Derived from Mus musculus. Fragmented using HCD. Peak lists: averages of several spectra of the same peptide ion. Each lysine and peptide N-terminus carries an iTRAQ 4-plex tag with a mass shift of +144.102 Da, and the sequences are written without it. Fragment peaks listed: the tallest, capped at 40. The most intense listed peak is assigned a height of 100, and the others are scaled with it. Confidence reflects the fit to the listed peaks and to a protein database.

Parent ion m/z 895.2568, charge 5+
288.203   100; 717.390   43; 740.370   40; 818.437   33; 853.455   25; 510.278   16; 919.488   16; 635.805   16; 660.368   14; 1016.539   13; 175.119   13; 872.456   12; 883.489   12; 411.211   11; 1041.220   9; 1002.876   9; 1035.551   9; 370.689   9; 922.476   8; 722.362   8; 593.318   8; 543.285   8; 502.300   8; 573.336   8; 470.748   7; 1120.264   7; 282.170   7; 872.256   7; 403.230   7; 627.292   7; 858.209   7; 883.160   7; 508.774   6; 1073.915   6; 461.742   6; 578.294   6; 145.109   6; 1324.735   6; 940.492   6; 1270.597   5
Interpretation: HEVTEISNTDVETQPGKTVIRLPSGSGPAS(+79.97)PTTGSAVDIR [80%]; or HEVTEISNTDVETQPGKTVIRLPSGS(+79.97)GPASPTTGSAVDIR [5%]; or HEVTEISNTDVETQPGKTVIRLPS(+79.97)GSGPASPTTGSAVDIR [5%]
The fragments leave the site open.
Ions assigned for the leading candidate:
288.203   100 "y2"; 717.390   43 "y7"; 740.370   40 "b5"; 818.437   33 "y8"; 853.455   25 "b6"; 510.278   16 "b3"; 919.488   16 "y9"; 635.805   16 "b10(2+)"; 660.368   14 "y6"; 1016.539   13 "y10"; 175.119   13 "y1"; 872.456   12 "n/a"; 883.489   12 "n/a"; 411.211   11 "b2"; 1041.220   9 "b27(3+)"; 1002.876   9 "n/a"; 1035.551   9 "n/a"; 370.689   9 "b5(2+)"; 922.476   8 "b7-H2O"; 722.362   8 "b5-H2O"; 593.318   8 "b4-H2O"; 543.285   8 "y11-H3PO4(2+)"; 502.300   8 "y4"; 573.336   8 "y5"; 470.748   7 "b7(2+)"; 1120.264   7 "n/a"; 282.170   7 "b1"; 872.256   7 "n/a"; 403.230   7 "y3"; 627.292   7 "b10-NH3(2+)"; 858.209   7 "n/a"; 883.160   7 "n/a"; 508.774   6 "y10(2+)"; 1073.915   6 "n/a"; 461.742   6 "b7-H2O(2+)"; 578.294   6 "b9(2+)"; 145.109   6 "tag ion"; 1324.735   6 "n/a"; 940.492   6 "b7"; 1270.597   5 "b10"